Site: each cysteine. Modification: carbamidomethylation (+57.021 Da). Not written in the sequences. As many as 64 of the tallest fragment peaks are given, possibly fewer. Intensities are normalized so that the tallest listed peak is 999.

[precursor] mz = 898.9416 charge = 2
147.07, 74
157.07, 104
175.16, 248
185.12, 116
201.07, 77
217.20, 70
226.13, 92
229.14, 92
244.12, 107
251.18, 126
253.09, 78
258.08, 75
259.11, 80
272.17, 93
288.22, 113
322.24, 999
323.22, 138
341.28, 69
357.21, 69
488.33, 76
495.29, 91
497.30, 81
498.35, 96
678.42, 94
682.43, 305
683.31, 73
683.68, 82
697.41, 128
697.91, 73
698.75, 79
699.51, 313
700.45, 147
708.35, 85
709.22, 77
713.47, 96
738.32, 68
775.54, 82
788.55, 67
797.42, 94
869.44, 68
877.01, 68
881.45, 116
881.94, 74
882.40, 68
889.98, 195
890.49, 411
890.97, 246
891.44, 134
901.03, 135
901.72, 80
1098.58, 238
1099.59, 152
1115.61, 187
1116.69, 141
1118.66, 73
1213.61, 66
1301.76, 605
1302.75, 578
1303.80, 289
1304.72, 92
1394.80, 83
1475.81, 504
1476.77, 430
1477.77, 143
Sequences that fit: {"RDLAKDITSDTSGDFR": "very strong"}
Mods: none
Formula: C74H121N23O29
Monoisotopic mass: 1795.8701 Da
Matched intensity: 44%
Protein: Annexin A1 (ANXA1, P04083)
Location: 162-177
Species: Homo sapiens
Precursor neutral mass: 1795.869 Da
Peak identities: [(322.24, "y2+"), (1475.81, "b14+"), (1476.77, "b14+ isotope"), (699.51, "b6+"), (682.43, "y6+"), (175.16, "y1+"), (1098.58, "y10+"), (889.98, "parent-H2O++"), (1115.61, "b10+"), (1099.59, "y10+ isotope"), (700.45, "b6+ isotope"), (1116.69, "b10+ isotope"), (244.12, "a2+"), (797.42, "y7+"), (272.17, "b2+"), (1394.80, "y13-H2O+"), (683.31, "y6+ isotope"), (697.91, "y13-H2O++"), (357.21, "a3+"), (1213.61, "y11+")]

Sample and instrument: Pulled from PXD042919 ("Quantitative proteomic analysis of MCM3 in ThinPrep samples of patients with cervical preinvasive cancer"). Organism: Homo sapiens. Sample details: material: cervical cytology cells (ThinPrep liquid-based sample); method: Orbitrap Fusion, DDA. The protease used was trypsin. Fragment tolerance: 0.5 m/z.